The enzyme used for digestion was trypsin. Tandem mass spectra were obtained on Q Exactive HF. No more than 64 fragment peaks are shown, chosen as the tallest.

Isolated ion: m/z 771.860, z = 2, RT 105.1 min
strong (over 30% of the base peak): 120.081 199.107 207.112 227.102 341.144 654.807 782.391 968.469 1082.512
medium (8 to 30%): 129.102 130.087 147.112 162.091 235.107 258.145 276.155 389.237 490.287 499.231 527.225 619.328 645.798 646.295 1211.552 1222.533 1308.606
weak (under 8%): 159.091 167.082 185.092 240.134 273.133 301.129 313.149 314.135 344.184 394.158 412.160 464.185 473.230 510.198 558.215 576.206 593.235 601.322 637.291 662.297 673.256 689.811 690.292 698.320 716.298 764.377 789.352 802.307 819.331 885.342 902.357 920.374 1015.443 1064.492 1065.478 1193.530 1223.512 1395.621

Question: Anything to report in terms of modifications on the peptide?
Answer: None.

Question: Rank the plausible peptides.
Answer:
#1 FSPENWYETIEK (confident, 99%)

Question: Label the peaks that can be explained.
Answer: {"120.08": "imm F", "129.10": "y1-H2O+", "130.09": "y1-NH3+", "147.11": "y1+", "159.09": "imm W", "167.08": "int SP-H2O", "185.09": "int SP", "199.11": "int PE-CO", "207.11": "a2+", "227.10": "int PE", "235.11": "b2+", "258.15": "y2-H2O+", "273.13": "int NW-CO", "276.16": "y2+", "301.13": "int NW", "314.14": "int SPE", "341.14": "int PEN", "344.18": "int ETI", "389.24": "y3+", "394.16": "int YET", "490.29": "y4+", "527.23": "int PENW", "558.22": "b5-NH3+", "593.24": "int ENWY", "601.32": "y5-H2O+", "619.33": "y5+", "645.80": "y10-H2O++", "646.30": "y10-NH3++", "654.81": "y10++", "689.81": "y11-NH3++", "698.32": "y11++", "764.38": "y6-H2O+", "782.39": "y6+", "819.33": "int PENWYE", "968.47": "y7+", "1064.49": "y8-H2O+", "1065.48": "y8-NH3+", "1082.51": "y8+", "1211.55": "y9+", "1308.61": "y10+"}

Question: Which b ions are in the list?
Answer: b2.

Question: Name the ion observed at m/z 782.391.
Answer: The identity of the m/z 782.391 peak is y6+: the last 6 residues (YETIEK), charge 1+.